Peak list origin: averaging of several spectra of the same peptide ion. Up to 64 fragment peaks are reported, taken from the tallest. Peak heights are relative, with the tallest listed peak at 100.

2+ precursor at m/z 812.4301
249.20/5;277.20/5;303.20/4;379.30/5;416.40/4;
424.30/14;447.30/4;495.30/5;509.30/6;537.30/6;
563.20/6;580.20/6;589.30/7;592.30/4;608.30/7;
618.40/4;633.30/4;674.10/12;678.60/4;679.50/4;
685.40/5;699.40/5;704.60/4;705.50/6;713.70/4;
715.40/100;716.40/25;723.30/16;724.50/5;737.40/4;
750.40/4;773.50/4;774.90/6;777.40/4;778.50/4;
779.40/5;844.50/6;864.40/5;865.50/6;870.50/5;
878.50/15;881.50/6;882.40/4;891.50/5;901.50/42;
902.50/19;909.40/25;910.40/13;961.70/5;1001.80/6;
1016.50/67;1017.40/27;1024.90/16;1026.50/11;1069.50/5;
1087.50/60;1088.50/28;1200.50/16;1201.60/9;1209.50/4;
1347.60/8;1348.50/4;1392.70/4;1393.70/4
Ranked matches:
1. YLFIADWPTTLAGR (confidence 0.99)
Explained intensity: 72%; Bond coverage: 9 of 13; Protein: Inner membrane protein YejM (yejM, P0AD27); Organism: Escherichia coli; Order not fixed by the main ion series: Y1-L2, T9-L11, G13-R14
Peaks accounted for:
249.20	a2
277.20	b2
303.20	y3
424.30	b3
509.30	a4
537.30	b4
608.30	b5
618.40	y6
715.40	y7
716.40	y7+i
723.30	b6
881.50	a7
891.50	b7-18
901.50	y8
902.50	y8+i
909.40	b7
910.40	b7+i
1016.50	y9
1017.40	y9+i
1069.50	y10-18
1087.50	y10
1088.50	y10+i
1200.50	y11
1201.60	y11+i
1347.60	y12
1348.50	y12+i
1392.70	b12
1393.70	b12+i

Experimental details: Sample organism: Escherichia coli. Precursor fragmentation: CID. Fragment tolerance: 0.5 m/z.